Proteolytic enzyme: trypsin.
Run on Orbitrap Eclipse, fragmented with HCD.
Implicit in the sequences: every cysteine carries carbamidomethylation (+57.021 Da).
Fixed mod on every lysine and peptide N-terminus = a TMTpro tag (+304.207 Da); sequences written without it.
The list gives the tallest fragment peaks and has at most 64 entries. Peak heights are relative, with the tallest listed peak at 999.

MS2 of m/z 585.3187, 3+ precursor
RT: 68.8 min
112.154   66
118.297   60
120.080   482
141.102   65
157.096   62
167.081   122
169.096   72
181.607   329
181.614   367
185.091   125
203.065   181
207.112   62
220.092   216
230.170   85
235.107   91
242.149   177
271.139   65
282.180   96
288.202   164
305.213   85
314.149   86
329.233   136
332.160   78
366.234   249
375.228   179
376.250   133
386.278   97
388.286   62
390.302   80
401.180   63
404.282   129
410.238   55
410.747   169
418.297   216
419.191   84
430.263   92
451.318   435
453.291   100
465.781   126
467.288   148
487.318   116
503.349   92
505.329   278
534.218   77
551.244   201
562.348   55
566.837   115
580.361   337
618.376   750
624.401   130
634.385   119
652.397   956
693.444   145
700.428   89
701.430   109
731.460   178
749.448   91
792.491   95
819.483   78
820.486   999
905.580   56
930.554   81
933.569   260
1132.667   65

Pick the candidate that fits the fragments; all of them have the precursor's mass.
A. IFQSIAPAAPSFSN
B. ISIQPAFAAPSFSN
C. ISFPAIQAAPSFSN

C.

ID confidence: near certain, 99%
Labelled peaks:
820.486  b5
652.397  b3
120.080  F immonium
505.329  b2
933.569  b6
220.092  y2
418.297  b1
551.244  y5
203.065  y2-NH3
242.149  IQ internal
624.401  a3
185.091  PS internal
167.081  PS-H2O internal
634.385  b3-H2O
487.318  b2-H2O
282.180  PAI internal
792.491  a5
749.448  b4
235.107  SF internal
314.149  SFP-H2O internal
305.213  tag ion
419.191  PSFS internal
390.302  a1
332.160  SFP internal
534.218  y5-NH3
169.096  PA internal
141.102  PA-CO internal
271.139  QAA internal
1132.667  b8
157.096  PS-CO internal
207.112  SF-CO internal
905.580  a6
410.238  PAIQ internal